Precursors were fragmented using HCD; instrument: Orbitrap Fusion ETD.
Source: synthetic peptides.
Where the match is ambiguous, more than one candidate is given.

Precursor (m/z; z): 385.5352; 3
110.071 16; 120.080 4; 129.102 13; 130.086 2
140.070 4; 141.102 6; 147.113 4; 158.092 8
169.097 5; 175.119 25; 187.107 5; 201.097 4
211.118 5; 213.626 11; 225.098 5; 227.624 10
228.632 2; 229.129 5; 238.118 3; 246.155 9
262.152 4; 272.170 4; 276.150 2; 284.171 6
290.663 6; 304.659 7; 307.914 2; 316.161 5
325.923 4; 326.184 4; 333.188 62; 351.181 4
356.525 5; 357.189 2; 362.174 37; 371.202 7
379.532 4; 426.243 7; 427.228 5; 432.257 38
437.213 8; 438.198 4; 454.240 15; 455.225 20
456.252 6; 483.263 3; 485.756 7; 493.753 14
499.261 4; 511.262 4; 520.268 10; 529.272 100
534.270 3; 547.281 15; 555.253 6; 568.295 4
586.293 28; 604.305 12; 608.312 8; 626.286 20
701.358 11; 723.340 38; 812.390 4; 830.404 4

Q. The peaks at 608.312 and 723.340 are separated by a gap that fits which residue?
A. The gap is 115.028, which matches aspartate (D), residue mass 115.027.

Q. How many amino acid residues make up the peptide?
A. 11 residues.

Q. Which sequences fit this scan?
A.
  PAREPGDVSAR, secure, 99%

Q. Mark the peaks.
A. 141.10 [a2], 158.09 [y1-NH3], 169.10 [b2], 175.12 [y1], 187.11 [int(VS)], 227.62 [b4^2], 229.13 [y2-NH3], 246.16 [y2], 276.15 [b5^2], 304.66 [b6^2], 316.16 [y3-NH3], 333.19 [y3], 351.18 [y7^2], 357.19 [int(ARE)], 362.17 [b7^2], 379.53 [precursor-H2O^3], 426.24 [a4], 432.26 [y4], 437.21 [b4-NH3], 454.24 [b4], 455.23 [b9^2], 493.75 [y9^2], 520.27 [y10-H2O^2], 529.27 [y10^2], 534.27 [b5-NH3], 547.28 [y5], 586.29 [y6-H2O], 604.31 [y6], 608.31 [b6], 701.36 [y7], 723.34 [b7], 812.39 [y8-H2O], 830.40 [y8]

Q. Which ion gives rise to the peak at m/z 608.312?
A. Assignment for m/z 608.312: b6, i.e. the first 6 residues (PAREPG), charge 1+.

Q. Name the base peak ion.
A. It is y10^2 at m/z 529.272: the last 10 residues (AREPGDVSAR), charge 2+.